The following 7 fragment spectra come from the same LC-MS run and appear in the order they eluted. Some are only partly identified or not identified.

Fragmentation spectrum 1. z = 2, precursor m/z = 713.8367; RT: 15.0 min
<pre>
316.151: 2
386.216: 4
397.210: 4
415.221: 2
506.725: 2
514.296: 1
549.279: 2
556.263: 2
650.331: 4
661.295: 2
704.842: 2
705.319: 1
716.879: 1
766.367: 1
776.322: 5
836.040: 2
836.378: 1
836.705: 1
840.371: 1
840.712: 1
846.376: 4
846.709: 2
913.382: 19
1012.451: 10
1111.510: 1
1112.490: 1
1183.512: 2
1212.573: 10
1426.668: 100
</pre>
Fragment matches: none made
Likeliest peptide: unassigned

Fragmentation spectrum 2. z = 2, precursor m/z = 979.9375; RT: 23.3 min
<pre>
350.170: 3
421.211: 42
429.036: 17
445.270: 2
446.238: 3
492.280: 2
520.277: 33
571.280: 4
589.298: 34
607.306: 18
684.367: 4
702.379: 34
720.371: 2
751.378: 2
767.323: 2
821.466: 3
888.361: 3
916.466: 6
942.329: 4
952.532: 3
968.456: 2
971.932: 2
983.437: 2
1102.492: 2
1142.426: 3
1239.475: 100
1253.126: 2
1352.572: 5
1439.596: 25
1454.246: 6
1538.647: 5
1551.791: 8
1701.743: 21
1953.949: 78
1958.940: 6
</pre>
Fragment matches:
1239.475	y10
421.211	b3
589.298	b5-H2O
702.379	b6-H2O
520.277	b4
1439.596	y12
1701.743	y14
607.306	b5
1538.647	y13
1352.572	y11
942.329	y7
1142.426	y9
350.170	int. YVS
492.280	a4
Likeliest peptide: (cam)-TVYVSLPSLC(cam)C(cam)DEC(cam)AK
Certainty: 40%
Alternatives: another sequence or form, probability 60%

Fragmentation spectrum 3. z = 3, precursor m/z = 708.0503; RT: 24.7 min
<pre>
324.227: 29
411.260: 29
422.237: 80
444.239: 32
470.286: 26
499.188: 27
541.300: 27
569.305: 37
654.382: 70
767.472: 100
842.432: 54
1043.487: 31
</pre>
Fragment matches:
767.472	b7
422.237	y4
654.382	b6
842.432	b17-NH3(2+)
569.305	y5
444.239	b4
1043.487	y11
324.227	int. PII
411.260	int. SPII
541.300	b5
Likeliest peptide: DIKSPIIIQASN(deam)GGSAFFAGK
Certainty: 80%
Alternatives: DIKSPIIIQASNGGSAFFAGK selected as M+1, probability 5%
Either deamidation, or the instrument picked a heavier isotope.

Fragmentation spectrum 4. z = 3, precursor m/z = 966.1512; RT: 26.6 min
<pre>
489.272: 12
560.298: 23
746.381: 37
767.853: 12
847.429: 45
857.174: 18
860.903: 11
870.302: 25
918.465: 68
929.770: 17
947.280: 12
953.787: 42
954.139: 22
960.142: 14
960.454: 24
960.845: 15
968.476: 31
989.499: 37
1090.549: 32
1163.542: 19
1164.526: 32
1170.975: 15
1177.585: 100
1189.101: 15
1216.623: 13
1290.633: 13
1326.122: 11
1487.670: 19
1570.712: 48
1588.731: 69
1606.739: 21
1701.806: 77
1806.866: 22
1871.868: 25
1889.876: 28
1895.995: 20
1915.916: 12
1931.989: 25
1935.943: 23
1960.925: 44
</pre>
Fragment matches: none made
Likeliest peptide: no confident match

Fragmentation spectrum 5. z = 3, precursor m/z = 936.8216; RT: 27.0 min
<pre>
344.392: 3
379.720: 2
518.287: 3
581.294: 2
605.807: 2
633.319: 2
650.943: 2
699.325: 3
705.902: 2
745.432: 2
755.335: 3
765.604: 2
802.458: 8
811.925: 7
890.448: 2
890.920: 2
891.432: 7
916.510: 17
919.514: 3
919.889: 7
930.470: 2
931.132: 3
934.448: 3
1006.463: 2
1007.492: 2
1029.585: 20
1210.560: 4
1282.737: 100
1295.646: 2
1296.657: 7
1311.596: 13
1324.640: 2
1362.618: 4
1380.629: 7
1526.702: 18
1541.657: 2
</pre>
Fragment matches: none made
Likeliest peptide: unassigned

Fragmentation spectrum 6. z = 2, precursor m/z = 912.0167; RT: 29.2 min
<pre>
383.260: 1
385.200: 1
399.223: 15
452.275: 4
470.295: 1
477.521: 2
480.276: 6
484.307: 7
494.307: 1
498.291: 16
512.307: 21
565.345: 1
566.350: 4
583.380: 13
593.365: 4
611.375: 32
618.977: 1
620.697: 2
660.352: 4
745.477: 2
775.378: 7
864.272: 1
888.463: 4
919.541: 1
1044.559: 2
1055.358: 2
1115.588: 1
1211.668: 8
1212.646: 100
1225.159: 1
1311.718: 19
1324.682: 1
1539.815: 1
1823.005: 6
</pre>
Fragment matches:
1212.646	y12
611.375	b6
512.307	b5
1311.718	y13
399.223	b4
583.380	a6
775.378	y7
1823.005	prec
888.463	y8
593.365	b6-H2O
660.352	y6
1044.559	y10
1539.815	y15
1115.588	y11
Likeliest peptide: GLLDIVPAGVLN(deam)GEDVIK
Certainty: 98%
Alternatives: none close

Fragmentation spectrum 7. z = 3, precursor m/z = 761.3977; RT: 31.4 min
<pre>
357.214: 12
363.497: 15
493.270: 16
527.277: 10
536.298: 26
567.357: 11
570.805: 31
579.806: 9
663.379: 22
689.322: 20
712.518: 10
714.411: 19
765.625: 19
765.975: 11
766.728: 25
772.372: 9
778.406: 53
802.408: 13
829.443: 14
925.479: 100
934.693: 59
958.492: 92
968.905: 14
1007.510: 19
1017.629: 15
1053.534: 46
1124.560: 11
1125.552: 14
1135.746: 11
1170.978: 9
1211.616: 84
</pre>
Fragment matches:
925.479	y8
958.492	b8
1211.616	y11
778.406	y7
1053.534	y9
663.379	y6
714.411	b6
493.270	y4
829.443	b7
357.214	b3
567.357	b5
1124.560	y10
527.277	y9(2+)
Likeliest peptide: (cam)-VISPIFDELSAQFDGIQFAK
Certainty: 70%
Alternatives: another sequence or form, probability 30%

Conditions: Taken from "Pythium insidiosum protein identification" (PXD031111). The biological source of the sample is Pythium sp. PV So7. Recorded for this sample: strain: Pi-S; material: cell-free culture filtrate; medium: Sabouraud dextrose broth; time: 7 days; treatment: 25 °C (ambient temperature). The protease here was trypsin. The instrument was Bruker Daltonics micrOTOF series.